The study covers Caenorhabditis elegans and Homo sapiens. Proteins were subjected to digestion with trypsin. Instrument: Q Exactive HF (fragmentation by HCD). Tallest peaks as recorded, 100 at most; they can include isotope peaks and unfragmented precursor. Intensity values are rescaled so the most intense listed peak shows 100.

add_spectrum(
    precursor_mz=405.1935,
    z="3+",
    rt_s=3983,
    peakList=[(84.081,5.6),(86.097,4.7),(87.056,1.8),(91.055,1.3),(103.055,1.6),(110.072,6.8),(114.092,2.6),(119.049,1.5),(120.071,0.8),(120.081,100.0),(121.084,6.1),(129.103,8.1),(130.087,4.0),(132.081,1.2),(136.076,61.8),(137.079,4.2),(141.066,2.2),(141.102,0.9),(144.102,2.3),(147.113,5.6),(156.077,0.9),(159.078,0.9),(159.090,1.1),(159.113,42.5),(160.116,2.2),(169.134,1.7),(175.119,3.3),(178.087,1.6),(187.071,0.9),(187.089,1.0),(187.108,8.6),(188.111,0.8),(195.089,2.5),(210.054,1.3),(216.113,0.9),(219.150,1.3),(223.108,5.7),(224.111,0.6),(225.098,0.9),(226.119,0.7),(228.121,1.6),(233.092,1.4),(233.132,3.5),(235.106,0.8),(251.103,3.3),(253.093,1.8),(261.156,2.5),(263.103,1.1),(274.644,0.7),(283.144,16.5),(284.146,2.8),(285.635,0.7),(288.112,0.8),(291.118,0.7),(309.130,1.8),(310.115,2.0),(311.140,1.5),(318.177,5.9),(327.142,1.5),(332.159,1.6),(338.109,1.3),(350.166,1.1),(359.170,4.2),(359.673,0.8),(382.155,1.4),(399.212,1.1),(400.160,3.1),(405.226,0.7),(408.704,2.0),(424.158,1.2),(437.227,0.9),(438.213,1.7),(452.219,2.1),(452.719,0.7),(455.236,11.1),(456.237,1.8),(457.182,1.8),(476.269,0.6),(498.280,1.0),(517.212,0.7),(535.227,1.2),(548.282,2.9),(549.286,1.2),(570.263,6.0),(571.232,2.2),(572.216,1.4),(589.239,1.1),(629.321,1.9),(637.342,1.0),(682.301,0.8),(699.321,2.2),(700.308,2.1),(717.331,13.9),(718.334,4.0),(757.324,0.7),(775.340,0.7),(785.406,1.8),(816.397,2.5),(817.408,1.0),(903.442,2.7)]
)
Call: FYSVFDHGNK (0.99)
Modified residues: none
Mass error: +1.9 ppm
Cleavages seen: 8 of 9
Protein's organism: Caenorhabditis elegans
Peak annotations: [(84.081, "Imm-K-NH3"), (87.056, "Imm-N"), (110.072, "Imm-H"), (120.081, "Imm-F"), (121.084, "Imm-F 13C"), (129.103, "y1-H2O"), (130.087, "y1-NH3"), (136.076, "Imm-Y"), (137.079, "Imm-Y 13C"), (147.113, "y1"), (159.113, "internal SV-CO"), (160.116, "internal SV-CO 13C"), (187.108, "internal SV"), (188.111, "internal SV 13C"), (195.089, "internal HG"), (223.108, "internal YS-CO"), (224.111, "internal YS-CO 13C"), (225.098, "internal DH-CO"), (228.121, "y4²⁺"), (233.092, "internal YS-H2O"), (235.106, "internal FD-CO"), (251.103, "internal YS"), (253.093, "internal DH"), (261.156, "y2"), (263.103, "internal FD"), (283.144, "a2"), (284.146, "a2 13C"), (285.635, "y5²⁺"), (309.130, "internal HGN"), (310.115, "internal DHG"), (311.140, "b2"), (318.177, "y3"), (350.166, "y6-H2O²⁺"), (359.170, "y6²⁺"), (359.673, "y6²⁺ 13C"), (400.160, "internal FDH"), (408.704, "y7²⁺"), (424.158, "internal DHGN"), (437.227, "y4-H2O"), (438.213, "y4-NH3"), (452.219, "y8²⁺"), (452.719, "y8²⁺ 13C"), (455.236, "y4"), (456.237, "y4 13C"), (457.182, "internal FDHG"), (570.263, "y5"), (699.321, "y6-H2O"), (700.308, "y6-NH3"), (717.331, "y6"), (718.334, "y6 13C"), (816.397, "y7"), (817.408, "y7 13C")]